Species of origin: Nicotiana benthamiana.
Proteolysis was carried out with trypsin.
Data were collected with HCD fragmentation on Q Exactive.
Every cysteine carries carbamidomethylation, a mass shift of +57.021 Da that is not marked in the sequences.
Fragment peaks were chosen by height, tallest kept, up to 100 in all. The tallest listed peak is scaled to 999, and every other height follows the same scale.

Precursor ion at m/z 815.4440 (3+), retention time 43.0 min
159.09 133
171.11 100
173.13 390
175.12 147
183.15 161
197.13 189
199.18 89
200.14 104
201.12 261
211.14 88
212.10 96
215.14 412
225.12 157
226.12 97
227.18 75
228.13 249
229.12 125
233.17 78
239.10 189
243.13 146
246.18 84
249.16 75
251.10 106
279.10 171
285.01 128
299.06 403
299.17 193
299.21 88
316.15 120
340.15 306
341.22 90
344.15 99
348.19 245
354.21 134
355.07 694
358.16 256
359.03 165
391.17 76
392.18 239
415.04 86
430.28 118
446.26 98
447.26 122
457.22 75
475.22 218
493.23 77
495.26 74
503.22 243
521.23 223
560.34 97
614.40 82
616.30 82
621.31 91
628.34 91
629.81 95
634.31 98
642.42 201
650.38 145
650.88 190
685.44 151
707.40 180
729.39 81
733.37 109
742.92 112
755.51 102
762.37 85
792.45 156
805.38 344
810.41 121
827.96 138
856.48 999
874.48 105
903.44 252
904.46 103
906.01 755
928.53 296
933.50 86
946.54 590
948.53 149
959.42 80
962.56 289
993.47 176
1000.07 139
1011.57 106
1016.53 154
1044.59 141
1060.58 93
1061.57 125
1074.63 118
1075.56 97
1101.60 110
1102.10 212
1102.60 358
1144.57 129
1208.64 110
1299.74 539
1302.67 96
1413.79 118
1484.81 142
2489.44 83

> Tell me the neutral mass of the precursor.
2443.310 Da, where the mass equals 3 times (m/z − 1.00728).

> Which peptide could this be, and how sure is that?
  ELDYLVGAVANPQKPFAAIVGGSK [0.99]

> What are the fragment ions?
internal-AV 171.11, internal-LD-CO 201.12, internal-NP 212.10, a2 215.14, b2-H2O 225.12, internal-PQ 226.12, internal-VGA 228.13, internal-LD 229.12, b2 243.13, internal-DY-CO 251.10, internal-DY 279.10, internal-GAVA 299.17, b3-H2O 340.15, internal-LVGA 341.22, y4 348.19, internal-PQK 354.21, b3 358.16, internal-LDY 392.18, y5 447.26, a4 493.23, b4-H2O 503.22, b4 521.23, y6 560.34, b5-H2O 616.30, b5 634.31, y13²⁺ 650.38, y13²⁺ M+1 650.88, y14²⁺ 707.40, b6 733.37, y15²⁺ 742.92, y16²⁺ 792.45, y17²⁺ 827.96, y18²⁺ 856.48, y19²⁺ 906.01, y10-H2O 928.53, y10 946.54, y20²⁺ 962.56, y11 1074.63, y22²⁺ 1101.60, y22²⁺ M+1 1102.10, y22²⁺ M+2 1102.60, y13 1299.74, y14 1413.79, y15 1484.81

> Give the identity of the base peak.
m/z: 856.48 | Ion: y18²⁺ | Description: the last 18 residues (GAVANPQKPFAAIVGGSK), charge 2+